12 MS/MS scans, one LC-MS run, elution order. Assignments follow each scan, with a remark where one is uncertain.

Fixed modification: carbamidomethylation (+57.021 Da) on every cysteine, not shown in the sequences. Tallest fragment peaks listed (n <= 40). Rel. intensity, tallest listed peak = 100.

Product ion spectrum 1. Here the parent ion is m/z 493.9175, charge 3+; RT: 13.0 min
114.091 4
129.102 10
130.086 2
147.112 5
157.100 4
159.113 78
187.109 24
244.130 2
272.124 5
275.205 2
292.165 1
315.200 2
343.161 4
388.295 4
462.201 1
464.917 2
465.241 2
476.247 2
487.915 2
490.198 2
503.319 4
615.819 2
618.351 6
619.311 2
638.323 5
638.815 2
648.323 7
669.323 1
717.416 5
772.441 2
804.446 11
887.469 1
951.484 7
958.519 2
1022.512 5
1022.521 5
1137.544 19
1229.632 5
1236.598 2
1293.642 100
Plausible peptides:
- SVGVDAM[+15.9949]SVDDLKK | 99%
Modifications: oxidation on M7; Formula: C61H106N16O24S; Matched intensity: 87%
Assigned peaks:
114.091 4 unknown
129.102 10 y1-H2O
130.086 2 y1-NH3
147.112 5 y1
157.100 4 unknown
159.113 78 a2
187.109 24 b2
244.130 2 b3
272.124 5 int(GVD)
275.205 2 y2
292.165 1 unknown
315.200 2 unknown
343.161 4 int(GVDA)
388.295 4 y3
462.201 1 unknown
464.917 2 unknown
465.241 2 unknown
476.247 2 y8^2
487.915 2 parent-H2O^3
490.198 2 unknown
503.319 4 y4
615.819 2 unknown
618.351 6 y5
619.311 2 unknown
638.323 5 y12-H2O^2
638.815 2 y12-NH3^2
648.323 7 unknown
669.323 1 unknown
717.416 5 y6
772.441 2 unknown
804.446 11 y7
887.469 1 unknown
951.484 7 y8
958.519 2 y9-CH4SO
1022.512 5 unknown
1022.521 5 y9
1137.544 19 y10
1229.632 5 unknown
1236.598 2 y11
1293.642 100 y12

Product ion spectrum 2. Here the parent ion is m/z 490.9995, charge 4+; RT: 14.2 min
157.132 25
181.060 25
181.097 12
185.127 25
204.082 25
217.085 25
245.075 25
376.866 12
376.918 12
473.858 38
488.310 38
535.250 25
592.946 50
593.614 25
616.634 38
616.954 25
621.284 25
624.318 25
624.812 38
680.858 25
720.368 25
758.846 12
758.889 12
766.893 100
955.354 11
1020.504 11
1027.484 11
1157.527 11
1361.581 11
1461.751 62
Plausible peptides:
- LADEATLGREENMDRLK | 90%
Modifications: none; Formula: C80H137N25O30S; Matched intensity: 47%
Assigned peaks:
157.132 25 a2
181.060 25 unknown
181.097 12 unknown
185.127 25 b2
204.082 25 unknown
217.085 25 unknown
245.075 25 int(DE)
376.866 12 unknown
376.918 12 unknown
473.858 38 unknown
488.310 38 unknown
535.250 25 unknown
592.946 50 y15^3
593.614 25 unknown
616.634 38 y16^3
616.954 25 unknown
621.284 25 unknown
624.318 25 y10^2
624.812 38 unknown
680.858 25 y11^2
720.368 25 unknown
758.846 12 unknown
758.889 12 unknown
766.893 100 y13^2
955.354 11 unknown
1020.504 11 unknown
1027.484 11 unknown
1157.527 11 unknown
1361.581 11 unknown
1461.751 62 y12

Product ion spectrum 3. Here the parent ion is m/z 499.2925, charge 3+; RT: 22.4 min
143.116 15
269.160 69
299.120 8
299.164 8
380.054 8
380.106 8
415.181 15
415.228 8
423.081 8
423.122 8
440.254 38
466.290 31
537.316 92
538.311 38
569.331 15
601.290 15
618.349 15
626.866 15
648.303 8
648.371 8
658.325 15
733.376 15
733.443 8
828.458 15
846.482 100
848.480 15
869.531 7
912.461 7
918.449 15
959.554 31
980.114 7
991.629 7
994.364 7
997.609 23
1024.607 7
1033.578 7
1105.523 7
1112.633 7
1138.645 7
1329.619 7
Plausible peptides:
- LGKFELTGIPPAPR | 60%
Assigned peaks:
143.116 15 a2
269.160 69 y5^2
299.120 8 unknown
299.164 8 unknown
380.054 8 unknown
380.106 8 unknown
415.181 15 unknown
415.228 8 b8-NH3^2
423.081 8 unknown
423.122 8 unknown
440.254 38 y4
466.290 31 unknown
537.316 92 y5
538.311 38 unknown
569.331 15 unknown
601.290 15 unknown
618.349 15 unknown
626.866 15 unknown
648.303 8 unknown
648.371 8 unknown
658.325 15 unknown
733.376 15 unknown
733.443 8 unknown
828.458 15 b8-H2O
846.482 100 b8
848.480 15 unknown
869.531 7 unknown
912.461 7 unknown
918.449 15 unknown
959.554 31 b9
980.114 7 unknown
991.629 7 unknown
994.364 7 unknown
997.609 23 unknown
1024.607 7 unknown
1033.578 7 y10-NH3
1105.523 7 unknown
1112.633 7 unknown
1138.645 7 unknown
1329.619 7 unknown

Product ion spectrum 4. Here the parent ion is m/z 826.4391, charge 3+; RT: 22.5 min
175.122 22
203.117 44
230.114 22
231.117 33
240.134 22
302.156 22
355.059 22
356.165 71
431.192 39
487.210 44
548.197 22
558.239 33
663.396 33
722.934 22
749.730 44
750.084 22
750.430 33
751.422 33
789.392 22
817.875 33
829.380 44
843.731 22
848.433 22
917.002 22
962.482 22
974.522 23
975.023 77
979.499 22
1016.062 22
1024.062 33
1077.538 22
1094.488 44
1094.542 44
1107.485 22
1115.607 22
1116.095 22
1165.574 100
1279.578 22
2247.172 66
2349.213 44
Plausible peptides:
- MVAEVDMKEALASGQFRPLTRK | 90%
Modifications: none; Formula: C107H181N31O32S2; Matched intensity: 24%
Assigned peaks:
175.122 22 unknown
203.117 44 unknown
230.114 22 unknown
231.117 33 b2
240.134 22 unknown
302.156 22 b3
355.059 22 unknown
356.165 71 unknown
431.192 39 b4
487.210 44 unknown
548.197 22 unknown
558.239 33 unknown
663.396 33 unknown
722.934 22 y13^2
749.730 44 y20^3
750.084 22 unknown
750.430 33 unknown
751.422 33 unknown
789.392 22 unknown
817.875 33 unknown
829.380 44 unknown
843.731 22 unknown
848.433 22 unknown
917.002 22 y16^2
962.482 22 unknown
974.522 23 y17^2
975.023 77 unknown
979.499 22 unknown
1016.062 22 unknown
1024.062 33 y18^2
1077.538 22 unknown
1094.488 44 unknown
1094.542 44 unknown
1107.485 22 unknown
1115.607 22 y20-NH3^2
1116.095 22 unknown
1165.574 100 unknown
1279.578 22 unknown
2247.172 66 y20
2349.213 44 unknown

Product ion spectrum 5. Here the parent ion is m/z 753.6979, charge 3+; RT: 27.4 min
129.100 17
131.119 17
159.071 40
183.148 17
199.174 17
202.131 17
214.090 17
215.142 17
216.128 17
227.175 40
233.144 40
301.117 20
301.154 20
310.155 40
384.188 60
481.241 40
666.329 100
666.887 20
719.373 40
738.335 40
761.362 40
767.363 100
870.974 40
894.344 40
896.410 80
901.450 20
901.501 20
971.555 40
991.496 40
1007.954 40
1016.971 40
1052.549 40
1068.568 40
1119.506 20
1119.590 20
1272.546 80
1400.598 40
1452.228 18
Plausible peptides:
- IIPQFM[+15.9949]LQGGDFETGQGYGGK | 90%
Modifications: oxidation on M6; Formula: C101H151N25O32S; Matched intensity: 47%
Assigned peaks:
129.100 17 unknown
131.119 17 unknown
159.071 40 unknown
183.148 17 unknown
199.174 17 unknown
202.131 17 unknown
214.090 17 unknown
215.142 17 unknown
216.128 17 unknown
227.175 40 b2
233.144 40 unknown
301.117 20 unknown
301.154 20 unknown
310.155 40 unknown
384.188 60 y8^2
481.241 40 y5
666.329 100 y7
666.887 20 unknown
719.373 40 unknown
738.335 40 unknown
761.362 40 int(PQFM[+15.9949]LQ)
767.363 100 y8
870.974 40 unknown
894.344 40 unknown
896.410 80 y9
901.450 20 unknown
901.501 20 unknown
971.555 40 unknown
991.496 40 unknown
1007.954 40 y19-H2O^2
1016.971 40 y19^2
1052.549 40 unknown
1068.568 40 unknown
1119.506 20 unknown
1119.590 20 unknown
1272.546 80 y13
1400.598 40 y14
1452.228 18 unknown

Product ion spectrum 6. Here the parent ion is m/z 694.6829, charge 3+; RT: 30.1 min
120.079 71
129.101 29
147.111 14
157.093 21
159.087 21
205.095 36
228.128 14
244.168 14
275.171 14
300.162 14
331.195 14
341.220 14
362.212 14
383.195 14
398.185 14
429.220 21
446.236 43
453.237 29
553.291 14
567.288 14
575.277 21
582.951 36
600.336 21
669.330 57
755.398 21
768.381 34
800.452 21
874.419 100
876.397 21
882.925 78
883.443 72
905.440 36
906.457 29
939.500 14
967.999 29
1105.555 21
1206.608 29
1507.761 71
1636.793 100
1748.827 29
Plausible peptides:
- FGIQEGLMTTVHSFTASQK | 99%
Modifications: none; Formula: C92H144N24O29S; Matched intensity: 64%
Assigned peaks:
120.079 71 Imm-F
129.101 29 y1-H2O
147.111 14 y1
157.093 21 unknown
159.087 21 unknown
205.095 36 b2
228.128 14 unknown
244.168 14 unknown
275.171 14 y2
300.162 14 unknown
331.195 14 unknown
341.220 14 unknown
362.212 14 unknown
383.195 14 unknown
398.185 14 unknown
429.220 21 b4-NH3
446.236 43 b4
453.237 29 unknown
553.291 14 y10^2
567.288 14 unknown
575.277 21 b5
582.951 36 unknown
600.336 21 unknown
669.330 57 y12^2
755.398 21 unknown
768.381 34 y7
800.452 21 unknown
874.419 100 y16-NH3^2
876.397 21 unknown
882.925 78 y16^2
883.443 72 unknown
905.440 36 y8
906.457 29 unknown
939.500 14 unknown
967.999 29 y18^2
1105.555 21 y10
1206.608 29 y11
1507.761 71 y14
1636.793 100 y15
1748.827 29 unknown

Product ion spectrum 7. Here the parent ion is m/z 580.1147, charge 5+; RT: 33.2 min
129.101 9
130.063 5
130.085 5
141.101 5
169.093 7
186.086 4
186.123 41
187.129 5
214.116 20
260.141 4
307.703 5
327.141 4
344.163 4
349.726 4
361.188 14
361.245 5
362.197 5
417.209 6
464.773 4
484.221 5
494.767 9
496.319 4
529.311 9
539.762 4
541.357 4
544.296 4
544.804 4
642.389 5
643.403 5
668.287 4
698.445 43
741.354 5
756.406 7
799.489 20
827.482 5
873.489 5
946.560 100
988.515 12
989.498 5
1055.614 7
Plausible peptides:
- KLTWLANTDDKVPVDLVDFDHLITK | 90%
Modifications: none; Formula: C133H210N32O40; Matched intensity: 22%
Assigned peaks:
129.101 9 unknown
130.063 5 unknown
130.085 5 y1-NH3
141.101 5 unknown
169.093 7 unknown
186.086 4 unknown
186.123 41 unknown
187.129 5 unknown
214.116 20 unknown
260.141 4 unknown
307.703 5 unknown
327.141 4 unknown
344.163 4 unknown
349.726 4 unknown
361.188 14 unknown
361.245 5 y3
362.197 5 unknown
417.209 6 unknown
464.773 4 b8^2
484.221 5 unknown
494.767 9 y8^2
496.319 4 unknown
529.311 9 b4
539.762 4 unknown
541.357 4 unknown
544.296 4 y9^2
544.804 4 unknown
642.389 5 b5
643.403 5 unknown
668.287 4 unknown
698.445 43 unknown
741.354 5 unknown
756.406 7 y13^2
799.489 20 a7
827.482 5 b7
873.489 5 y7
946.560 100 unknown
988.515 12 y8
989.498 5 unknown
1055.614 7 unknown

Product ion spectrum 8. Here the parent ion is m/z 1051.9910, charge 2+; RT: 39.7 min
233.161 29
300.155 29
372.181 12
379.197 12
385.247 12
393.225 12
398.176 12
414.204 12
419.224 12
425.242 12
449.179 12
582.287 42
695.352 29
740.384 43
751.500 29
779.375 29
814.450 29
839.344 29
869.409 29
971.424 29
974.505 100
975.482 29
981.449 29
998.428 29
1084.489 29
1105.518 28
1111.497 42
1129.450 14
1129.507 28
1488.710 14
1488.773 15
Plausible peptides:
- FYSTQIEEMPANIGELFN | 60%
Assigned peaks:
233.161 29 unknown
300.155 29 unknown
372.181 12 int(IEE)
379.197 12 unknown
385.247 12 unknown
393.225 12 unknown
398.176 12 b3
414.204 12 int(NIGE)
419.224 12 unknown
425.242 12 unknown
449.179 12 unknown
582.287 42 unknown
695.352 29 unknown
740.384 43 unknown
751.500 29 unknown
779.375 29 unknown
814.450 29 unknown
839.344 29 unknown
869.409 29 b7
971.424 29 unknown
974.505 100 y9
975.482 29 unknown
981.449 29 unknown
998.428 29 b8
1084.489 29 unknown
1105.518 28 y10
1111.497 42 b9-H2O
1129.450 14 unknown
1129.507 28 b9
1488.710 14 unknown
1488.773 15 unknown

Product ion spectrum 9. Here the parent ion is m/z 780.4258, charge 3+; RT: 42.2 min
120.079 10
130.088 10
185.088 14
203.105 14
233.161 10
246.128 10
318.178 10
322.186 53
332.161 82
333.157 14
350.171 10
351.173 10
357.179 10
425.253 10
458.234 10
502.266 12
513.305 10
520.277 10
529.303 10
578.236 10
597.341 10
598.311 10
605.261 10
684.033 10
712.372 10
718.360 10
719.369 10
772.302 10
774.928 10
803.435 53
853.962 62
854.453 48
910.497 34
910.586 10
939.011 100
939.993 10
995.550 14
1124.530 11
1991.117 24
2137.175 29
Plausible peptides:
- TTFLGLTGLATDVITLREDFR | 90%
Modifications: none; Formula: C105H171N27O33; Matched intensity: 61%
Assigned peaks:
120.079 10 Imm-F
130.088 10 unknown
185.088 14 unknown
203.105 14 b2
233.161 10 unknown
246.128 10 unknown
318.178 10 unknown
322.186 53 y2
332.161 82 b3-H2O
333.157 14 unknown
350.171 10 b3
351.173 10 unknown
357.179 10 unknown
425.253 10 unknown
458.234 10 unknown
502.266 12 b5-H2O
513.305 10 unknown
520.277 10 b5
529.303 10 unknown
578.236 10 unknown
597.341 10 unknown
598.311 10 unknown
605.261 10 unknown
684.033 10 unknown
712.372 10 unknown
718.360 10 unknown
719.369 10 unknown
772.302 10 unknown
774.928 10 y13^2
803.435 53 y14^2
853.962 62 y15^2
854.453 48 unknown
910.497 34 y16^2
910.586 10 unknown
939.011 100 y17^2
939.993 10 unknown
995.550 14 y18^2
1124.530 11 unknown
1991.117 24 unknown
2137.175 29 y19

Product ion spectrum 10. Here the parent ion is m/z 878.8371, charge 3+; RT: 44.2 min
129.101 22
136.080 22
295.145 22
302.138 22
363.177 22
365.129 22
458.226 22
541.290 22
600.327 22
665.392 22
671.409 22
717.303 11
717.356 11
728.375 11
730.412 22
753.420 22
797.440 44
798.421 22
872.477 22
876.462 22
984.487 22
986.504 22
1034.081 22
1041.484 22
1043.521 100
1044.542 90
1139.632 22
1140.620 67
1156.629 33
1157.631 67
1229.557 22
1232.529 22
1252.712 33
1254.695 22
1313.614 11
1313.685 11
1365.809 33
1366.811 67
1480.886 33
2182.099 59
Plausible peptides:
- LIDNLLDKVDLLIIGGGMAFTFKK | 90%
Modifications: none; Formula: C123H204N28O33S; Matched intensity: 31%
Assigned peaks:
129.101 22 y1-H2O
136.080 22 unknown
295.145 22 unknown
302.138 22 unknown
363.177 22 unknown
365.129 22 unknown
458.226 22 int(DKVD)
541.290 22 unknown
600.327 22 unknown
665.392 22 b6-NH3
671.409 22 unknown
717.303 11 unknown
717.356 11 unknown
728.375 11 unknown
730.412 22 unknown
753.420 22 unknown
797.440 44 b7
798.421 22 unknown
872.477 22 y7
876.462 22 unknown
984.487 22 unknown
986.504 22 y9
1034.081 22 unknown
1041.484 22 unknown
1043.521 100 y10
1044.542 90 unknown
1139.632 22 b10
1140.620 67 unknown
1156.629 33 y11
1157.631 67 unknown
1229.557 22 unknown
1232.529 22 unknown
1252.712 33 b11
1254.695 22 unknown
1313.614 11 unknown
1313.685 11 unknown
1365.809 33 b12
1366.811 67 unknown
1480.886 33 unknown
2182.099 59 unknown

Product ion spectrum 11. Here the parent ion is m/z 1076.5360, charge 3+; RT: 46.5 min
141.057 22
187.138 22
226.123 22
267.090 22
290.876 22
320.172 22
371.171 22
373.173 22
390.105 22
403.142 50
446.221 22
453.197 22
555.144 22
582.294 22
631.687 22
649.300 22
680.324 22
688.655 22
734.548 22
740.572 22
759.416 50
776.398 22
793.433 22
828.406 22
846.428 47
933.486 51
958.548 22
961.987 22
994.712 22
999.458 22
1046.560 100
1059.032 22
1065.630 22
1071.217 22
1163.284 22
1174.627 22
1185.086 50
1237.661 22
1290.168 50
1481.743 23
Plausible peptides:
- ASVDEFPLCIHLVSNELEQLSSEALEAAR | 90%
Modifications: only the fixed ones; Formula: C139H223N37O49S; Matched intensity: 30%
Assigned peaks:
141.057 22 unknown
187.138 22 unknown
226.123 22 unknown
267.090 22 unknown
290.876 22 unknown
320.172 22 unknown
371.171 22 unknown
373.173 22 b4
390.105 22 unknown
403.142 50 unknown
446.221 22 unknown
453.197 22 unknown
555.144 22 unknown
582.294 22 unknown
631.687 22 unknown
649.300 22 unknown
680.324 22 unknown
688.655 22 unknown
734.548 22 unknown
740.572 22 unknown
759.416 50 unknown
776.398 22 unknown
793.433 22 unknown
828.406 22 y8-H2O
846.428 47 y8
933.486 51 unknown
958.548 22 unknown
961.987 22 unknown
994.712 22 unknown
999.458 22 unknown
1046.560 100 y10
1059.032 22 unknown
1065.630 22 unknown
1071.217 22 unknown
1163.284 22 unknown
1174.627 22 y11
1185.086 50 y21^2
1237.661 22 unknown
1290.168 50 y23^2
1481.743 23 b13

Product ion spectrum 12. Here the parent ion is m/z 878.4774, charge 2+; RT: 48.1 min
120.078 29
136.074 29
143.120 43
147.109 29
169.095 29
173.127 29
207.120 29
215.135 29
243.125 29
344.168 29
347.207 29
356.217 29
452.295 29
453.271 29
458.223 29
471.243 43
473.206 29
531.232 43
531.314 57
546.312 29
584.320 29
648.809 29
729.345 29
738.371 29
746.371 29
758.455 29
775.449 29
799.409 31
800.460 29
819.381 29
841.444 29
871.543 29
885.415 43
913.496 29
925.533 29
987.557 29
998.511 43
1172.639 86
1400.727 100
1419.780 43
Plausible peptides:
- [+42.0106]-SLIDLGEDILVSNVAR | 90%
Modifications: acetylation on the N-terminus; Formula: C76H130N20O27; Matched intensity: 33%
Assigned peaks:
120.078 29 unknown
136.074 29 unknown
143.120 43 unknown
147.109 29 unknown
169.095 29 unknown
173.127 29 unknown
207.120 29 unknown
215.135 29 a2
243.125 29 unknown
344.168 29 unknown
347.207 29 unknown
356.217 29 b3
452.295 29 unknown
453.271 29 unknown
458.223 29 unknown
471.243 43 b4
473.206 29 unknown
531.232 43 unknown
531.314 57 unknown
546.312 29 unknown
584.320 29 b5
648.809 29 unknown
729.345 29 unknown
738.371 29 unknown
746.371 29 unknown
758.455 29 y7
775.449 29 unknown
799.409 31 unknown
800.460 29 unknown
819.381 29 unknown
841.444 29 unknown
871.543 29 y8
885.415 43 b8
913.496 29 unknown
925.533 29 unknown
987.557 29 unknown
998.511 43 b9
1172.639 86 y11
1400.727 100 y13
1419.780 43 unknown

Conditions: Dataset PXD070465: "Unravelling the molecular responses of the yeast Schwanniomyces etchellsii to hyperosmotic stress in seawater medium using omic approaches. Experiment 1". Schwanniomyces etchellsii was grown in freshwater-based (YPD) or seawater-based (SW-YPD) medium and sampled at different growth stages. Proteomes were compared to find molecular features behind its halotolerance. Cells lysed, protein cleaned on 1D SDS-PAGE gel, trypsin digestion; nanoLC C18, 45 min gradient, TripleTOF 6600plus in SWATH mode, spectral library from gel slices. The sample was digested using trypsin. Recorded on TripleTOF 6600+.